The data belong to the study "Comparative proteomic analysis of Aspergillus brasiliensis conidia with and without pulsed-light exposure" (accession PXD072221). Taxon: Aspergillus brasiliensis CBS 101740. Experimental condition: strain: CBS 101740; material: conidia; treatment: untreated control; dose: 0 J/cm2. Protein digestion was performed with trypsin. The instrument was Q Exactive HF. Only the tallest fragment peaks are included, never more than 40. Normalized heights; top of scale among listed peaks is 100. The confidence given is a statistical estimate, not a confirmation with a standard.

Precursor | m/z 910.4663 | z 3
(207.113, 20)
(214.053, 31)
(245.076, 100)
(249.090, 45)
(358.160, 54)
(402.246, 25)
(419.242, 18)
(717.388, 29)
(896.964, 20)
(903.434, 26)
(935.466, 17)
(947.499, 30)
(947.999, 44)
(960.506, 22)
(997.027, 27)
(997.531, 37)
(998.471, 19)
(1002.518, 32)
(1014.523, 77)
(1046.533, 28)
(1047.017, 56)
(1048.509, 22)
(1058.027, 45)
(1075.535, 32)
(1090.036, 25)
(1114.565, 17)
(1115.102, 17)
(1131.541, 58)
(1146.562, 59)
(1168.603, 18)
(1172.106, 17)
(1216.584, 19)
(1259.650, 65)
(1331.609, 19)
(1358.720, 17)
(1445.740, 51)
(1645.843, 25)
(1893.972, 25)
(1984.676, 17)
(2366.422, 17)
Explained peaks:
- 402.246: y_3
- 717.388: y_6
- 960.506: y_8
- 1075.535: y_9
- 1146.562: y_10
- 1259.650: y_11
- 1358.720: y_12
- 1445.740: y_13
- 1645.843: y_15
- 896.964: y_16 2+
- 1893.972: y_17
- 947.499: y_17 2+
- 997.027: y_18 2+
- 249.090: b_2
- 998.471: b_18-NH3 2+
- 947.999: y_17 2+ isotope
- 997.531: y_18 2+ isotope
Best hit: TM(+15.99)FNNLVTFSISVIADKDLSDQVR
Estimated probability: 99%
Modified residues: oxidation on M2
Calculated mass: 2728.3742 Da
Precursor mass error: +1.1 ppm
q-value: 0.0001
Protein's organism: Aspergillus brasiliensis
Precursor neutral mass: 2728.377 Da
Stretches of unproven order: T1-M2, F3-L6, S10-I11, K17-D18, L19-D21, Q22-R24